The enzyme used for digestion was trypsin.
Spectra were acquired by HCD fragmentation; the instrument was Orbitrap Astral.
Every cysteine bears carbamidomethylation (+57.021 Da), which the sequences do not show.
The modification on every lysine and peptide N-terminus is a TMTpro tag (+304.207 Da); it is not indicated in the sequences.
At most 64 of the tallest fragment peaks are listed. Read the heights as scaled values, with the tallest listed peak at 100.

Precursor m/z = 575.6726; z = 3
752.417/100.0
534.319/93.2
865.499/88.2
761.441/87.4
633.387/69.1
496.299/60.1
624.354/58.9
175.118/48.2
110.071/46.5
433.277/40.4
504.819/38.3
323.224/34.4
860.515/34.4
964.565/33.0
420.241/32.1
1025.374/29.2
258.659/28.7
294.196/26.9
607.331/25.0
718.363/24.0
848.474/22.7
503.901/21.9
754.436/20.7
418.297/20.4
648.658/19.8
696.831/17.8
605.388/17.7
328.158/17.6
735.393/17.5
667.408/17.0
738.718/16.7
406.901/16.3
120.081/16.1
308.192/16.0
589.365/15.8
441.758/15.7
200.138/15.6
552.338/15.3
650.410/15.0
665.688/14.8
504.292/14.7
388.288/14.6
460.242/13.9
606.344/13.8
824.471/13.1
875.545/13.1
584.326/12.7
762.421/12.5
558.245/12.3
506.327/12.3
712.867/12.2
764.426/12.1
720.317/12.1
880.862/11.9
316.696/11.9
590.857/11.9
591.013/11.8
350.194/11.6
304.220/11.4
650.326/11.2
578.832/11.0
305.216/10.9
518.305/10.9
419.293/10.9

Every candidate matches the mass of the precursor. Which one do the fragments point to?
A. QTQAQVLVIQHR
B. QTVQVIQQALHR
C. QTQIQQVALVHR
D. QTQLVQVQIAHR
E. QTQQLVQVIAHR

Choice B (QTVQVIQQALHR). Ion types: b and y; matched: 3 for A, 11 for B, 3 for C, 5 for D and 4 for E.

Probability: 0.99
Explained peaks: 175.118 y1, 496.299 y4, 624.354 y5, 752.417 y6, 865.499 y7, 964.565 y8, 433.277 b1, 534.319 b2, 633.387 b3, 761.441 b4, 860.515 b5, 607.331 y5-17, 735.393 y6-17, 848.474 y7-17, 506.327 a2, 605.388 a3, 328.158 int(QQA), 110.071 imm H